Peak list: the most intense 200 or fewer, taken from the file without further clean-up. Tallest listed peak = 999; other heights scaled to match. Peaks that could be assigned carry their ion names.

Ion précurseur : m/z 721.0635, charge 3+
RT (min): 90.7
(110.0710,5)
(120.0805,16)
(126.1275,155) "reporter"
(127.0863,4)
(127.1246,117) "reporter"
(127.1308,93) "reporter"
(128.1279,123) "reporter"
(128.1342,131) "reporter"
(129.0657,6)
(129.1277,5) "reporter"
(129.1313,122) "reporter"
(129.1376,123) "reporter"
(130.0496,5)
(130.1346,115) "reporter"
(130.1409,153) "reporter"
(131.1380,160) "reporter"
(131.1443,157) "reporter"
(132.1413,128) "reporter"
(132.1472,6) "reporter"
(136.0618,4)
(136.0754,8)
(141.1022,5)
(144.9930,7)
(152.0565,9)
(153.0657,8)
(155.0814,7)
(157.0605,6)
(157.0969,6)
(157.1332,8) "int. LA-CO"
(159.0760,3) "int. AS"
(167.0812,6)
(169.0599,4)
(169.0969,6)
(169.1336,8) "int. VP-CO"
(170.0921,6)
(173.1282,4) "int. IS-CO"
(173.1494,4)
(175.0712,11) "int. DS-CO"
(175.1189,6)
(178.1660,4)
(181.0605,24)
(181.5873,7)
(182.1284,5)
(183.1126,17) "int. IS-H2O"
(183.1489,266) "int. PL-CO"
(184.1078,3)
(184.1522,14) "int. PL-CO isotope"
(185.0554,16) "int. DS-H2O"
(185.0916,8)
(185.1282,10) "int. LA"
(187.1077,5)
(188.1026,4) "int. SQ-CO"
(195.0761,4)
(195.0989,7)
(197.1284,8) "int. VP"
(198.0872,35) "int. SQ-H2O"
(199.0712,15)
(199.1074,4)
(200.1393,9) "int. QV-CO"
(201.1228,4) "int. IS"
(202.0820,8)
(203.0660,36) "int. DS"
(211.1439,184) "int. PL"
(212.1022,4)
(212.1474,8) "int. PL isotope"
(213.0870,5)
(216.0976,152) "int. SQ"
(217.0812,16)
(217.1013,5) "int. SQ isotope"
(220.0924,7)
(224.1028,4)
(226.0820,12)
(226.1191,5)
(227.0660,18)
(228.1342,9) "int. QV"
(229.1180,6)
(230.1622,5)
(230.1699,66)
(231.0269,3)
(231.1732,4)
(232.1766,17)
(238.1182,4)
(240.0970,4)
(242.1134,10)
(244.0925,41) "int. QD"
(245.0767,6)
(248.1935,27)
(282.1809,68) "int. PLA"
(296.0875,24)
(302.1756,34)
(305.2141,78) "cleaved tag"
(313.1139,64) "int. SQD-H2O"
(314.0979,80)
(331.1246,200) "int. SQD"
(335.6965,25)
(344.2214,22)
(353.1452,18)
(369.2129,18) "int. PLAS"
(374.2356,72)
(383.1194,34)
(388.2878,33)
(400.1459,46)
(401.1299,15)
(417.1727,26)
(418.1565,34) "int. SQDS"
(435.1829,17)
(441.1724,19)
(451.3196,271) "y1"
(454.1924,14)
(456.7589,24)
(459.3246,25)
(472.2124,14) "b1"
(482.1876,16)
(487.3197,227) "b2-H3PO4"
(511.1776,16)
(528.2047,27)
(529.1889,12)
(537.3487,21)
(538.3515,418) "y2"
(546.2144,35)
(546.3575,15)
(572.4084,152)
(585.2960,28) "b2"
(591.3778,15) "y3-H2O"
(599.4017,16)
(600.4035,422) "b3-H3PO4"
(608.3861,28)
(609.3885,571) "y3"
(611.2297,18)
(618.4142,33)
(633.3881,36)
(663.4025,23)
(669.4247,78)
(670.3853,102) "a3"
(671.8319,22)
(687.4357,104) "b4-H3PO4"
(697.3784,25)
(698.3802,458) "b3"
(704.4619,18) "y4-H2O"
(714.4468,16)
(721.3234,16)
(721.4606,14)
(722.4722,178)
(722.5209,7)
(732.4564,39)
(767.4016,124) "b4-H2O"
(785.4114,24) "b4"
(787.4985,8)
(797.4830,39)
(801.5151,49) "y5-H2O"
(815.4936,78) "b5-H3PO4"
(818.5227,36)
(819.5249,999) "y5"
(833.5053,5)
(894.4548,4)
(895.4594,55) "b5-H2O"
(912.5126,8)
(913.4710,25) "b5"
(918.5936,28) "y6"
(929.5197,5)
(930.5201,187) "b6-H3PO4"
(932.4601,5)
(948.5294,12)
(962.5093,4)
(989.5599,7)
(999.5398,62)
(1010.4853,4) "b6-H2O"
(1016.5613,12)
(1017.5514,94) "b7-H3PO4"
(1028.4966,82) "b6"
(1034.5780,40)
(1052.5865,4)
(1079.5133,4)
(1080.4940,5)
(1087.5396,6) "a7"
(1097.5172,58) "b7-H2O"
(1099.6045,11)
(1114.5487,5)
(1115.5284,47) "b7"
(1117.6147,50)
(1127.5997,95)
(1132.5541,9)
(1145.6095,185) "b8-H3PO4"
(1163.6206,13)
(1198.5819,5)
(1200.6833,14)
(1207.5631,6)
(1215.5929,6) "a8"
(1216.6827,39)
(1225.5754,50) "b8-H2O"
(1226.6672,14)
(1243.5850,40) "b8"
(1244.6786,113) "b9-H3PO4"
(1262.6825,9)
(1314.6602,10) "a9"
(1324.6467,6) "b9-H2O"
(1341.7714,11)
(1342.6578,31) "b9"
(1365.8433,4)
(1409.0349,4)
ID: [+304.2071]-S[+79.9663]LISQDSQVPLASK[+304.2071]
P(correct): 99%
Alternative assignments: none
Mods: a TMTpro tag on the N-terminus, phosphorylation on S1 and a TMTpro tag on K14 | Elemental formula: C79[13C]14H160N19[15N]4O32P | Theoretical neutral mass: 2160.1688 Da | Precursor error: -0.1 ppm | Explained intensity: 77% | Bond coverage: 12 of 13 | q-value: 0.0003 | Protein: Inner centromere protein (Incenp, Q9WU62) | Measured neutral mass: 2160.169 Da | Order taken from the database: P10-L11

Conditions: Sample species: Mus musculus. The sample: material: chondrocytes; extract: phosphopeptide enriched (Fe-NTA); fraction: 12. Proteolysis was carried out with trypsin. What were the spectra measured on? Orbitrap Fusion Lumos.